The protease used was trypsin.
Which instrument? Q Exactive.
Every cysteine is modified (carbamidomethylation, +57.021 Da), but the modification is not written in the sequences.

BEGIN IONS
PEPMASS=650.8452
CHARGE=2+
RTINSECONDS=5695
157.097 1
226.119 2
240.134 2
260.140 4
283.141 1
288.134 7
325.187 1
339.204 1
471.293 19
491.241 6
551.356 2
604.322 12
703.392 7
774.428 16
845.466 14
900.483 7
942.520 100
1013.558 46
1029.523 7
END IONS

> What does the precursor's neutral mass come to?
It comes to 1299.676 Da, via (m/z − 1.00728) × 2.

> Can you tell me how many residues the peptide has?
It has 13 residues.

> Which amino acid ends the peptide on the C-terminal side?
R = arginine.

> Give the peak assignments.
internal APA at 240.134; a2 at 260.140; b2 at 288.134; internal PAAV at 339.204; y5 at 491.241; y6 at 604.322; y7 at 703.392; y8 at 774.428; y9 at 845.466; y10 at 942.520; y11 at 1013.558

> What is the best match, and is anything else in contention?
TWAPAAVLGMAGR (99%)

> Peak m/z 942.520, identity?
m/z 942.520 is identified as y10, representing the last 10 residues (PAAVLGMAGR), charge 1+.

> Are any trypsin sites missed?
Missed sites: 0.

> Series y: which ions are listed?
y5, y6, y7, y8, y9, y10 and y11.